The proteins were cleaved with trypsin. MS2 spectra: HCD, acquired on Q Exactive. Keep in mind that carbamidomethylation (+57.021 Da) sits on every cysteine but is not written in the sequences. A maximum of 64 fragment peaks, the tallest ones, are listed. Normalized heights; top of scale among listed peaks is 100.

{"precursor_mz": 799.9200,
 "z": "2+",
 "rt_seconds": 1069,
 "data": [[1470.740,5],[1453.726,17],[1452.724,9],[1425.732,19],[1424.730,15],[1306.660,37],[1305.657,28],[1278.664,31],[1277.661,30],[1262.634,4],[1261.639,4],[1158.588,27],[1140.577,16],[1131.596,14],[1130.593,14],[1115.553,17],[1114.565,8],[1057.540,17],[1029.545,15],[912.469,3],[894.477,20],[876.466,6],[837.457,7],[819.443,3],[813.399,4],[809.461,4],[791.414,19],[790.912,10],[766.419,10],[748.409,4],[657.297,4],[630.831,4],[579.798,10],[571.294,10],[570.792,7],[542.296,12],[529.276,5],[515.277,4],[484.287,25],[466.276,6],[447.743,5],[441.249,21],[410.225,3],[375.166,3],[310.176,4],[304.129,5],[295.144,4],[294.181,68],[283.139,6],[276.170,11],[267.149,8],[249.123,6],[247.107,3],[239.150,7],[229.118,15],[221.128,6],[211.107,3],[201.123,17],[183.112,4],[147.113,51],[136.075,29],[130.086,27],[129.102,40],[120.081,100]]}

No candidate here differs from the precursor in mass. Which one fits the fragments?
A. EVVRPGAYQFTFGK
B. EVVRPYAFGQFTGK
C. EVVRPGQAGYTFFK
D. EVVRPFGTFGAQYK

Answer: C (EVVRPGQAGYTFFK).

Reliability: near certain
Ions assigned: Imm-F at 120.081 | y2 at 294.181 | y1 at 147.113 | y1-H2O at 129.102 | b12 13C at 1306.660 | a12 13C at 1278.664 | a12 at 1277.661 | Imm-Y at 136.075 | b12 at 1305.657 | b11 at 1158.588 | y1-NH3 at 130.086 | b4 at 484.287 | y3 at 441.249 | b9 at 894.477 | a13 13C at 1425.732 | p-H2O^2 13C at 791.414 | a2 at 201.123 | b10 at 1057.540 | y10 at 1115.553 | b11-H2O at 1140.577 | a10 at 1029.545 | b2 at 229.118 | a13 at 1424.730 | a11 13C at 1131.596 | a11 at 1130.593 | y4 at 542.296 | y2-H2O at 276.170 | b11^2 at 579.798 | p-H2O^2 at 790.912 | b7 at 766.419 | b11-H2O^2 13C at 571.294 | b13 at 1452.724 | internal FF-CO at 267.149 | b11-H2O^2 at 570.792 | b8 at 837.457 | internal PGQ at 283.139 | internal TF-CO at 221.128 | internal TF at 249.123 | b4-H2O at 466.276 | b9-H2O at 876.466 | b9^2 at 447.743 | b10^2 at 529.276 | a8 at 809.461 | b3-H2O at 310.176 | b7-H2O at 748.409 | internal FF at 295.144 | b8-H2O^2 at 410.225 | b2-H2O at 211.107 | b8-H2O at 819.443